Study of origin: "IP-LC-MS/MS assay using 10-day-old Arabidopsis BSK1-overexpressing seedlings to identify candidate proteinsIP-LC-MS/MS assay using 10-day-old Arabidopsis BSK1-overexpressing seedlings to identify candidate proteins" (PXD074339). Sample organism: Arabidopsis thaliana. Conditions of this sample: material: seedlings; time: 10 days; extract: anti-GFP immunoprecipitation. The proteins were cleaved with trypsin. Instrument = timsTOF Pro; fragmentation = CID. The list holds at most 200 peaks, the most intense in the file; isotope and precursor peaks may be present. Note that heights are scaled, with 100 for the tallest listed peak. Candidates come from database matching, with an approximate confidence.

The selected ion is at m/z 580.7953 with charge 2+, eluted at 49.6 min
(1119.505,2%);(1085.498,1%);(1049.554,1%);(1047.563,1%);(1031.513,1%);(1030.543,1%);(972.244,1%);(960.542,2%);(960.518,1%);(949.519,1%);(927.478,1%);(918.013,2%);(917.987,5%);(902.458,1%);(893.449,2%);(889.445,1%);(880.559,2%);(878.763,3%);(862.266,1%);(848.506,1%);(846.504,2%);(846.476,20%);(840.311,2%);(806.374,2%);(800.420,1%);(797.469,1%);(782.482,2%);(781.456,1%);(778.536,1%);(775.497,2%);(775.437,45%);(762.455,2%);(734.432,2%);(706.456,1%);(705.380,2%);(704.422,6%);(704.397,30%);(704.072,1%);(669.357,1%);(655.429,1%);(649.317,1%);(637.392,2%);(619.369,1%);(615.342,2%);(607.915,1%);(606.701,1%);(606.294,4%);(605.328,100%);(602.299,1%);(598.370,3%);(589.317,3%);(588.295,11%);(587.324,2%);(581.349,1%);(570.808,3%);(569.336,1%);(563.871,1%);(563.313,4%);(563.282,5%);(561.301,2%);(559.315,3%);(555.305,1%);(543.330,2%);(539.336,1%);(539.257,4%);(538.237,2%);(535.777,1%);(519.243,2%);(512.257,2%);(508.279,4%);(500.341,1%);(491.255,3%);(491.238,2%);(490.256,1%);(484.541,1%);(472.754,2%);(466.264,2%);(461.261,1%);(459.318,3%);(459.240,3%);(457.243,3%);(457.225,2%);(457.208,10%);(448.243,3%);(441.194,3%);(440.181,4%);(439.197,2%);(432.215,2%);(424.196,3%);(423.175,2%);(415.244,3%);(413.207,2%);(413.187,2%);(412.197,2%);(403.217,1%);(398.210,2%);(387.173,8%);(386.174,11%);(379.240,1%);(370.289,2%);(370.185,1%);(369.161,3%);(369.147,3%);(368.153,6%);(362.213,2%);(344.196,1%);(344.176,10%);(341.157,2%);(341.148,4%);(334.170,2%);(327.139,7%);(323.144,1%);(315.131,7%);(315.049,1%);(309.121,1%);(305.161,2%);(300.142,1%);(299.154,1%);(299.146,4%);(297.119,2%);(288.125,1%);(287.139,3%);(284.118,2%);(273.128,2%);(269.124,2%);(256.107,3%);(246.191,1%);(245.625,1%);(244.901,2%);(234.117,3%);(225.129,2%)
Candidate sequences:
1. [+42.0106]-ASNAAVPFWR (confidence 99%)
PTMs: acetylation on the N-terminus; Error: -1.2 ppm; Explained intensity: 55%; Measured neutral mass: 1159.576 Da; Residues the ladder does not order: F8-R10
Fragment matches:
y4	605.328
y6	775.437
y5	704.397
y7	846.476
y4-NH3	588.295
b4	386.174
b5	457.208
y2-NH3	344.176
b3	315.131
b5-NH3	440.181
y3	508.279
b6-NH3	539.257
b4-NH3	369.147
y3-NH3	491.255
a3	287.139
b3-H2O	297.119
b5-H2O	439.197
y8	960.518
y9	1047.563